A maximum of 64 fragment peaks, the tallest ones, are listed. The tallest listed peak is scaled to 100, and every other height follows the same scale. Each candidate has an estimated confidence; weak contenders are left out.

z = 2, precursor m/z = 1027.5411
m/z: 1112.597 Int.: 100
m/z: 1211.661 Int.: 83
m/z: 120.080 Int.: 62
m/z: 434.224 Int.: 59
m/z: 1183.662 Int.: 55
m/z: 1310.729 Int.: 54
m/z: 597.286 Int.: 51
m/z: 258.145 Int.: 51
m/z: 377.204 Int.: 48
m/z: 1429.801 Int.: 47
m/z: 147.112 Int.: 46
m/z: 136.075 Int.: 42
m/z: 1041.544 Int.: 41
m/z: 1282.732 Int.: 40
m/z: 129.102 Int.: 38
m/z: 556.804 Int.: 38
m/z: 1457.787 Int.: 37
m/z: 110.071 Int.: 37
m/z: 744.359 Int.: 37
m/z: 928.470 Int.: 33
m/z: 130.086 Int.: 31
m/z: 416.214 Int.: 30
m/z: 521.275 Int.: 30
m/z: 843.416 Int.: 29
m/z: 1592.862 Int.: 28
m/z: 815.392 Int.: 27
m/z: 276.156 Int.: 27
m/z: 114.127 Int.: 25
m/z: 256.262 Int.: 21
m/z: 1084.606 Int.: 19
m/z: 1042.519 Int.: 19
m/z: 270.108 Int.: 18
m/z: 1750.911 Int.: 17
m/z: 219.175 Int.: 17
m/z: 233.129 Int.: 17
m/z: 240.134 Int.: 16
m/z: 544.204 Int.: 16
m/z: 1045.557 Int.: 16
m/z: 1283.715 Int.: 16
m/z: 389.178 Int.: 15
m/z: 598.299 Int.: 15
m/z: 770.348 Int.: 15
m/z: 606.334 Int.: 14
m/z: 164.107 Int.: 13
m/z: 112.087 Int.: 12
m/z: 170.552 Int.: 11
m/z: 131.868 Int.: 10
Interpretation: (fo)-IISSDRDLLAVVFYGTEK (0.75) or IIS(fo)SDRDLLAVVFYGTEK (0.05) or IISS(fo)DRDLLAVVFYGTEK (0.05)
The fragments leave the site open.
Observed mass: 2053.068 Da
What each peak is (first sequence): 112.087 is imm(R-NH3), 120.080 is imm(F), 129.102 is y1-H2O, 130.086 is y1-NH3, 136.075 is imm(Y), 147.112 is y1, 258.145 is y2-H2O, 276.156 is y2, 377.204 is y3, 416.214 is y4-H2O, 434.224 is y4, 521.275 is b9++, 556.804 is b10++, 597.286 is y5, 606.334 is b11++, 744.359 is y6, 815.392 is b7, 843.416 is y7, 928.470 is b8, 1041.544 is b9, 1112.597 is b10, 1183.662 is a11, 1211.661 is b11, 1282.732 is a12, 1310.729 is b12, 1429.801 is a13, 1457.787 is b13

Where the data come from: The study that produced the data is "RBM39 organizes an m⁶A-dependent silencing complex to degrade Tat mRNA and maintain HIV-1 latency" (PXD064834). This sample is of Homo sapiens origin. The sample: strain: J-Lat 10.6 (latently HIV-1-infected Jurkat); material: cell lysate; extract: RNA pull-down eluate. The proteins underwent trypsin digestion. Setup: Orbitrap Fusion Lumos, HCD.